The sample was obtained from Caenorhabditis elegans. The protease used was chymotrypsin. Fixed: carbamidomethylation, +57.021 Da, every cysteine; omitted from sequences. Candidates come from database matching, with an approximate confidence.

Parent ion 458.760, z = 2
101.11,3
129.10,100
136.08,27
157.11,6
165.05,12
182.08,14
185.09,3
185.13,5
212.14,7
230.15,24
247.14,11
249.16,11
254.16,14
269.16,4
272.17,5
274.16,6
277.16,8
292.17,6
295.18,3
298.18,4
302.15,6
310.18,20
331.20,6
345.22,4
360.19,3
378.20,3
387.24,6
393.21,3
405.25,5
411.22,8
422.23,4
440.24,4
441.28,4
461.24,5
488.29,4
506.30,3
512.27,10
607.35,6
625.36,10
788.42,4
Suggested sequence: KYITTKY, 99%
Mods: none
Explained intensity: 38%
Cleavages seen: 6 of 6
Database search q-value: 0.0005
Protein: Histone H1.4 (hil-4, O17536)
Species: Caenorhabditis elegans
Order taken from the database: none
Fragment assignments:
101.11,3 a1
129.10,100 unknown
136.08,27 imm Y
157.11,6 unknown
165.05,12 unknown
182.08,14 y1
185.09,3 unknown
185.13,5 unknown
212.14,7 unknown
230.15,24 unknown
247.14,11 unknown
249.16,11 unknown
254.16,14 unknown
269.16,4 unknown
272.17,5 unknown
274.16,6 b2-H2O
277.16,8 unknown
292.17,6 b2
295.18,3 unknown
298.18,4 unknown
302.15,6 unknown
310.18,20 y2
331.20,6 int(TTK)
345.22,4 unknown
360.19,3 int(YIT-H2O)
378.20,3 int(YIT)
387.24,6 b3-H2O
393.21,3 y3-H2O
405.25,5 b3
411.22,8 y3
422.23,4 unknown
440.24,4 unknown
441.28,4 unknown
461.24,5 unknown
488.29,4 b4-H2O
506.30,3 b4
512.27,10 y4
607.35,6 b5
625.36,10 y5
788.42,4 y6